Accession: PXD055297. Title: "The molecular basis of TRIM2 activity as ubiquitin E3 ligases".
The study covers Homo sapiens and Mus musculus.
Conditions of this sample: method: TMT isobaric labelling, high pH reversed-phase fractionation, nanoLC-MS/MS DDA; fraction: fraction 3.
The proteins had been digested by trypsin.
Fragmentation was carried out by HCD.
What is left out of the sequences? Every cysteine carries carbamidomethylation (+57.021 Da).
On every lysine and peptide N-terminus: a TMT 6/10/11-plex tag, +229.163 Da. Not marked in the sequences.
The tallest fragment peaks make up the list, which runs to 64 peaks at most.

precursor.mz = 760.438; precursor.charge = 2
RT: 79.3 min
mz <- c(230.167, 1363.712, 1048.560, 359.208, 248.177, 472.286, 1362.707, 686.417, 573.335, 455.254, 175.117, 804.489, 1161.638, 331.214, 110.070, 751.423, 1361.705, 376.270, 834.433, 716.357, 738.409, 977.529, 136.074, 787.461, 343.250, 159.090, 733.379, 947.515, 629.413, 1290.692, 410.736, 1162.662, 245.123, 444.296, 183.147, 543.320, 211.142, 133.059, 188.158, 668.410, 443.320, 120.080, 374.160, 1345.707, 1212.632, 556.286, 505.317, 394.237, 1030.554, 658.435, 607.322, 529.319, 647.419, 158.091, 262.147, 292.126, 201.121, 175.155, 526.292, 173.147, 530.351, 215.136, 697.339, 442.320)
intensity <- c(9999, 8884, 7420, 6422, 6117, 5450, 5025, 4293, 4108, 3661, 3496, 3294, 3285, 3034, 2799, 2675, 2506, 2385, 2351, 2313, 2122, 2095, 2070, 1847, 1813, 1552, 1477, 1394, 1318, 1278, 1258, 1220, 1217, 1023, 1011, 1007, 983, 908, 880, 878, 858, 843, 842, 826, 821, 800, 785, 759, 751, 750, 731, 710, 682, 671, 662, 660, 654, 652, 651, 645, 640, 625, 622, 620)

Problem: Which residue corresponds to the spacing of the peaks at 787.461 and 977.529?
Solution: Here the gap is 190.068, a match for tryptophan (W) with oxidation to kynurenine with its residue mass of 190.074.

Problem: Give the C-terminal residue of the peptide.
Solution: Arginine, R.

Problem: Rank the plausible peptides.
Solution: ELTITW(kyn)APLSR - 90%

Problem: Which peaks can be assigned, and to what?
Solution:
m/z 158.09: y1-NH3
m/z 159.09: imm. W
m/z 175.12: y1
m/z 183.15: internal-PL-CO
m/z 201.12: internal-LS
m/z 211.14: internal-PL
m/z 215.14: internal-LT
m/z 230.17: cleaved tag
m/z 245.12: y2-NH3
m/z 262.15: y2
m/z 292.13: internal-TW(kyn)
m/z 331.21: a1
m/z 359.21: b1
m/z 444.30: a2
m/z 455.25: y4-NH3
m/z 472.29: y4
m/z 526.29: y5-NH3
m/z 543.32: y5
m/z 573.34: b3
m/z 668.41: b4-H2O
m/z 686.42: b4
m/z 716.36: y6-NH3
m/z 733.38: y6
m/z 751.42: precursor-H2O^2
m/z 787.46: b5
m/z 834.43: y7
m/z 947.52: y8
m/z 977.53: b6
m/z 1030.55: y9-H2O
m/z 1048.56: y9
m/z 1161.64: y10

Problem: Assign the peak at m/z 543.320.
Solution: At m/z 543.320: y5, corresponding to the last 5 residues (APLSR), charge 1+.